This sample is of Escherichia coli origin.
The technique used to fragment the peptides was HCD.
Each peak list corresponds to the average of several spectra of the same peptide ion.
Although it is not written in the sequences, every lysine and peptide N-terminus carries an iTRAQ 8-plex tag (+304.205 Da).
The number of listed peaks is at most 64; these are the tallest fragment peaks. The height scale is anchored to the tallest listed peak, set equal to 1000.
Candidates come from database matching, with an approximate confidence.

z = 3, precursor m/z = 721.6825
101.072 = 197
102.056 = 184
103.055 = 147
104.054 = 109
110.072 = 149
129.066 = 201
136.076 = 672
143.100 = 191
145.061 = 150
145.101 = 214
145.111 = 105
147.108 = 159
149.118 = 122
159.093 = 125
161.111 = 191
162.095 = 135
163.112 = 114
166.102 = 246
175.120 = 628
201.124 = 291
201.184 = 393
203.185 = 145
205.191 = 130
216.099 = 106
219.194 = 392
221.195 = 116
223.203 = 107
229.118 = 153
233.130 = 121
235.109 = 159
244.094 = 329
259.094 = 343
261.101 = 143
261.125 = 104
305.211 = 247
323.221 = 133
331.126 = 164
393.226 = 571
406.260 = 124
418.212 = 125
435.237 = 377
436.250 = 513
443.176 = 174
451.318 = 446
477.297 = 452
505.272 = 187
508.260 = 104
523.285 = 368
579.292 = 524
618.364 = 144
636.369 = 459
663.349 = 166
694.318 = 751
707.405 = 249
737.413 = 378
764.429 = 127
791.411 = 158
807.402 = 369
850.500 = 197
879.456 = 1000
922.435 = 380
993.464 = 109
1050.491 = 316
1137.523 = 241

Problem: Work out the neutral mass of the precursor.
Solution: The value is 2162.026 Da, the product of (m/z − 1.00728) and 3.

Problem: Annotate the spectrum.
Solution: 879.46 (b6); 694.32 (y6); 175.12 (y1); 393.23 (y3); 579.29 (y5); 436.25 (b1); 636.37 (b3); 922.44 (y8); 807.40 (y7); 523.29 (b2); 244.09 (int AGD); 1050.49 (y10); 201.12 (int SL); 707.41 (b4); 305.21 (whole tag); 1137.52 (y11); 129.07 (int AG); 101.07 (int AG-28); 505.27 (b2-18); 331.13 (int SGAD); 235.11 (int FS); 229.12 (int DI); 145.06 (int SG); 618.36 (b3-18); 764.43 (b5); 993.46 (y9); 104.05 (immonium M); 216.10 (int SGA); 508.26 (y4)

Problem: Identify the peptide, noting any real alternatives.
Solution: {"MSLAGDFSGADIDADAFR": "99%"}

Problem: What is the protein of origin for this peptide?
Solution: Protein AsmA (asmA, P28249), residues 428 to 445.